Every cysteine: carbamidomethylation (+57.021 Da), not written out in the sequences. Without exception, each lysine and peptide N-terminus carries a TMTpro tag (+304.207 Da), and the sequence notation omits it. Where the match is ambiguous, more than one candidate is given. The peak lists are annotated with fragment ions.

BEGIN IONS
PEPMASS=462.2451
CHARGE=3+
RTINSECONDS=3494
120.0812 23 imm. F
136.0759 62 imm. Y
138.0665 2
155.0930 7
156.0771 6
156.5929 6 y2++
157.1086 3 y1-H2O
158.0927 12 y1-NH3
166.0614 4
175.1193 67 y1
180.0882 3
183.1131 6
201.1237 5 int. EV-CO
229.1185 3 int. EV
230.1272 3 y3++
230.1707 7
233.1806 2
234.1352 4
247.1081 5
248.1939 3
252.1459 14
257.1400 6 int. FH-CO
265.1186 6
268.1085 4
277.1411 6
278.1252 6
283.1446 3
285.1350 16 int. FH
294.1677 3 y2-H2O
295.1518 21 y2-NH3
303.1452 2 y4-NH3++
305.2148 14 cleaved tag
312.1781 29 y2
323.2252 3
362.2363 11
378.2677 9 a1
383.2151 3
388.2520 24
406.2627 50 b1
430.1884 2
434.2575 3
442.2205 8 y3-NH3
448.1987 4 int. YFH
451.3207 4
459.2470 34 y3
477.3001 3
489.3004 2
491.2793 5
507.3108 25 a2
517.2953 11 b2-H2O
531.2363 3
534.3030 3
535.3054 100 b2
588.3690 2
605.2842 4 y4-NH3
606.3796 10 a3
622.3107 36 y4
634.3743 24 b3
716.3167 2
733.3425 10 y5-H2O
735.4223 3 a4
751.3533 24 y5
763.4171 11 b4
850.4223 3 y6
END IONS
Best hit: TEVEYFHR [secure, 99%]
Mods: only the fixed ones
Theoretical neutral mass: 1383.7108 Da
Precursor error: +2.0 ppm
Explained intensity: 80%
Bonds covered: 7 of 7
Measured neutral mass: 1383.713 Da
Residues whose order the peaks leave open: none

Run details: Sample species: Rattus norvegicus. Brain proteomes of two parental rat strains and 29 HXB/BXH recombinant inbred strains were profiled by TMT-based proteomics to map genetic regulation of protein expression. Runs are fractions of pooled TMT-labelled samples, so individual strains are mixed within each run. Experimental condition: material: whole brain. Enzymatic digestion was performed using trypsin. Which instrument and fragmentation? Orbitrap Fusion and HCD.